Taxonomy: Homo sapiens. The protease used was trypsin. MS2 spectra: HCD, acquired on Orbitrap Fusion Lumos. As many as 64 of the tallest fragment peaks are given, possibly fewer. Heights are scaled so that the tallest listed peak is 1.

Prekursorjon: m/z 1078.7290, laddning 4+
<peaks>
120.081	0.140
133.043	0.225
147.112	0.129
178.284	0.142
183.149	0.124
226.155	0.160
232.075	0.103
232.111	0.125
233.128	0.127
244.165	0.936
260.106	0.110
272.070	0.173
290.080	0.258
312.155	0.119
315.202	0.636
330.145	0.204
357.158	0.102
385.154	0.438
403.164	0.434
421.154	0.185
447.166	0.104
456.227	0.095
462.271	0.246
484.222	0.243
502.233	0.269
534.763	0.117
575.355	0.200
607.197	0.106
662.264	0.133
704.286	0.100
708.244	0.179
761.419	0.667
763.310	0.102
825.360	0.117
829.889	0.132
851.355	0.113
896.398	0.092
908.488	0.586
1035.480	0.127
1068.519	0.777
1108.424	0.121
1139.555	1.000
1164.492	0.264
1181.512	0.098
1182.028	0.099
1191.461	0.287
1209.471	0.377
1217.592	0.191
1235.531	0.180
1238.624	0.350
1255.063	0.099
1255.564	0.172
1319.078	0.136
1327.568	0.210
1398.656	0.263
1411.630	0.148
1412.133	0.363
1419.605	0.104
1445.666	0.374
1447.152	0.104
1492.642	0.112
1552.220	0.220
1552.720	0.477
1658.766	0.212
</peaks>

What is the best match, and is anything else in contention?
EC(cam)LVC(cam)TGC(cam)QTPLAGQQFTSRDEDPYC(cam)VAC(cam)FGELFAPK
Posterior probability: 99%

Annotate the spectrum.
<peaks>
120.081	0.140 imm. F
133.043	0.225 imm. C(cam)
147.112	0.129 y1
178.284	0.142 ?
183.149	0.124 ?
226.155	0.160 y2-H2O
232.075	0.103 internal AC(cam)
232.111	0.125 internal VC(cam)-CO
233.128	0.127 ?
244.165	0.936 y2
260.106	0.110 internal VC(cam)
272.070	0.173 b2-H2O
290.080	0.258 b2
312.155	0.119 ?
315.202	0.636 y3
330.145	0.204 ?
357.158	0.102 ?
385.154	0.438 b3-H2O
403.164	0.434 b3
421.154	0.185 internal PYC(cam)
447.166	0.104 internal TGC(cam)Q
456.227	0.095 ?
462.271	0.246 y4
484.222	0.243 b4-H2O
502.233	0.269 b4
534.763	0.117 y9++
575.355	0.200 y5
607.197	0.106 ?
662.264	0.133 b5
704.286	0.100 ?
708.244	0.179 ?
761.419	0.667 y7
763.310	0.102 b6
825.360	0.117 ?
829.889	0.132 y14++
851.355	0.113 ?
896.398	0.092 ?
908.488	0.586 y8
1035.480	0.127 ?
1068.519	0.777 y9
1108.424	0.121 b9
1139.555	1.000 y10
1164.492	0.264 ?
1181.512	0.098 ?
1182.028	0.099 ?
1191.461	0.287 b10-H2O
1209.471	0.377 b10
1217.592	0.191 ?
1235.531	0.180 ?
1238.624	0.350 y11
1255.063	0.099 y21++
1255.564	0.172 y21++ isotope
1319.078	0.136 ?
1327.568	0.210 b23++
1398.656	0.263 y12
1411.630	0.148 y24++
1412.133	0.363 y24++ isotope
1419.605	0.104 b12
1445.666	0.374 ?
1447.152	0.104 y25++
1492.642	0.112 ?
1552.220	0.220 y27++
1552.720	0.477 y27++ isotope
1658.766	0.212 y14
</peaks>